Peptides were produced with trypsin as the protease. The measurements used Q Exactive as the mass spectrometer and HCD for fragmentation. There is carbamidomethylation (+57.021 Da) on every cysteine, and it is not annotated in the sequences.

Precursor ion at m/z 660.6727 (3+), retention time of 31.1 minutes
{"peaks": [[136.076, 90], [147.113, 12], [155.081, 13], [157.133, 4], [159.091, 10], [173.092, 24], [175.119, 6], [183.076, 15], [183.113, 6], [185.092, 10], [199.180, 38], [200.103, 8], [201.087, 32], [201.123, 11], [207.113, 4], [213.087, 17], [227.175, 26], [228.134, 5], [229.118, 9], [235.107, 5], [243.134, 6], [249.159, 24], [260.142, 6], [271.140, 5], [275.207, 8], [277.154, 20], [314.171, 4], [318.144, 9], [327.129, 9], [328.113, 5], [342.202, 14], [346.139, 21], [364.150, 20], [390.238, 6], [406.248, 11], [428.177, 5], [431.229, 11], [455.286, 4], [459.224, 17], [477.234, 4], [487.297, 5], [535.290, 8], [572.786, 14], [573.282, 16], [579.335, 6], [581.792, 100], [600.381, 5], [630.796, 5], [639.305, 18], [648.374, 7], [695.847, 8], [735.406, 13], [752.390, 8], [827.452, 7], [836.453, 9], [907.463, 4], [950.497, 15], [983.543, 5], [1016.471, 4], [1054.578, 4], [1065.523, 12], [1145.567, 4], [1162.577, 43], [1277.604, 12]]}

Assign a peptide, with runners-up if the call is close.
EAYLLLDPDNTSLEMKK
ID confidence: almost certain, 99%
Not ruled out: none

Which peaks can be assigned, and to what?
147.113 = y1, 275.207 = y2, 406.248 = y3, 535.290 = y4, 648.374 = y5, 735.406 = y6, 836.453 = y7, 950.497 = y8, 1065.523 = y9, 1162.577 = y10, 581.792 = y10++, 1277.604 = y11, 639.305 = y11++, 695.847 = y12++, 752.390 = y13++, 201.087 = b2, 364.150 = b3, 477.234 = b4, 572.786 = y10-H2O++, 573.282 = y10-NH3++, 630.796 = y11-NH3++, 183.076 = b2-H2O, 346.139 = b3-H2O, 459.224 = b4-H2O, 173.092 = a2, 183.113 = SL-H2O internal, 185.092 = DP-CO internal, 199.180 = LL-CO internal, 201.123 = SL internal, 207.113 = AY-CO internal, 213.087 = DP internal, 227.175 = LL internal, 229.118 = LD internal, 235.107 = AY internal, 243.134 = LE internal, 249.159 = YL-CO internal, 260.142 = MK internal, 277.154 = YL internal, 327.129 = PDN internal, 328.113 = DPD internal, 342.202 = LLD internal, 390.238 = YLL internal, 428.177 = PDNT internal, 455.286 = LLLD internal, 136.076 = Imm-Y

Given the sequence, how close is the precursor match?
We calculate m/z 660.6713, so the error is +2.1 ppm.